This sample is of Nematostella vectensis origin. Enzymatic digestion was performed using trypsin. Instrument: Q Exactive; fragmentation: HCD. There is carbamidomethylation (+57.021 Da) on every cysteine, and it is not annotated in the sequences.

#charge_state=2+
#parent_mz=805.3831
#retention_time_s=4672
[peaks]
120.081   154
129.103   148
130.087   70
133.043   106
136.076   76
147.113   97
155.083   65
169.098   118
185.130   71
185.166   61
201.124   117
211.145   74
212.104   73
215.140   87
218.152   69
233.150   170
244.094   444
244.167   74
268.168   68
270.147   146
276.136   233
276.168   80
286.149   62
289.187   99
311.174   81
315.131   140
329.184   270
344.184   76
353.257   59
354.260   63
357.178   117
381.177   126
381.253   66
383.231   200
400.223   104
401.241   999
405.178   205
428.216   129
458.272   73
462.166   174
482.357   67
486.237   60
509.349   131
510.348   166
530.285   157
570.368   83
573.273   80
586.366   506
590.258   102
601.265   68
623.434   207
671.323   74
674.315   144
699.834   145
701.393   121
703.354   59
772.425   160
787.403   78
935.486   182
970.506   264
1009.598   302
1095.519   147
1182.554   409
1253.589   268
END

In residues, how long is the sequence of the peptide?
The peptide has 16 residues.

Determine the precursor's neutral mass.
Applying (m/z − 1.00728) × 2 yields 1608.752 Da.

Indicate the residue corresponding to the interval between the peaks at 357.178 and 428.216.
Here the gap is 71.038, a match for alanine (A) with its residue mass of 71.037.

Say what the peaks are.
m/z 147.11: y1
m/z 218.15: y2
m/z 289.19: y3
m/z 586.37: y6
m/z 701.39: y7
m/z 772.43: y8
m/z 935.49: y9
m/z 1095.52: y10
m/z 1182.55: y11
m/z 1253.59: y12
m/z 244.09: b3
m/z 357.18: b4
m/z 428.22: b5
m/z 129.10: y1-H2O
m/z 130.09: y1-NH3
m/z 201.12: y2-NH3
m/z 329.18: a4
m/z 400.22: a5
m/z 133.04: imm. C(cam)
m/z 136.08: imm. Y

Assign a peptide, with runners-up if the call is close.
AGDIASCYADPSLAAK
Confidence in the match: 99%
Could also be: none in contention

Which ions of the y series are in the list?
y1, y2, y3, y6, y7, y8, y9, y10, y11 and y12.

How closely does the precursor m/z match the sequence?
m/z calculated: 805.3800. Resulting error: +3.9 ppm.